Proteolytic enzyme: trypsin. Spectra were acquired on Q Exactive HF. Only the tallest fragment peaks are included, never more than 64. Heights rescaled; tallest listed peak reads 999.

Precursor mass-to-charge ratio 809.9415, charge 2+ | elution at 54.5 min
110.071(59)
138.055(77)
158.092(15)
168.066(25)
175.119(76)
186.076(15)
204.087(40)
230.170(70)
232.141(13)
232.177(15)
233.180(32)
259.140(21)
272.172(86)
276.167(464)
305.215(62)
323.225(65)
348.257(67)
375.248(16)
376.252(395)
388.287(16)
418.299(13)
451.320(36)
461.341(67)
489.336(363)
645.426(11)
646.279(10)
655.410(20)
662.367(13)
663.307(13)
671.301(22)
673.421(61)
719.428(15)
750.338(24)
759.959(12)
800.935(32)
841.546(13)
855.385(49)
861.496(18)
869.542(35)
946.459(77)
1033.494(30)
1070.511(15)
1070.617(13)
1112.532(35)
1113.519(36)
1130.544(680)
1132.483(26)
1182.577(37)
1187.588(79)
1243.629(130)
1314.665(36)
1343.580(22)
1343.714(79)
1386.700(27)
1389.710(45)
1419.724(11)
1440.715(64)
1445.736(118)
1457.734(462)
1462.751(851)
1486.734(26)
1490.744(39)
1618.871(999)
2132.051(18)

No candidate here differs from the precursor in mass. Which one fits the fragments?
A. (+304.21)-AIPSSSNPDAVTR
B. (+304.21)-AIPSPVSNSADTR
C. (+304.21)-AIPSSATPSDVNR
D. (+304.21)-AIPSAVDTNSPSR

(+304.21)-AIPSPVSNSADTR, option B.

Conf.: 0.99
Marked peaks: [(158.092, "y1-NH3"), (175.119, "y1"), (259.140, "y2-NH3"), (276.167, "y2"), (305.215, "whole tag"), (348.257, "a1"), (376.252, "b1"), (461.341, "a2"), (489.336, "b2"), (645.426, "a4"), (646.279, "y6-NH3"), (655.410, "b4-H2O"), (663.307, "y6"), (673.421, "b4"), (750.338, "y7"), (800.935, "precursor-H2O²⁺"), (841.546, "a6"), (869.542, "b6"), (946.459, "y9"), (1033.494, "y10"), (1070.617, "b8"), (1112.532, "y11-H2O"), (1113.519, "y11-NH3"), (1130.544, "y11"), (1243.629, "y12"), (1343.714, "b11"), (1618.871, "precursor")]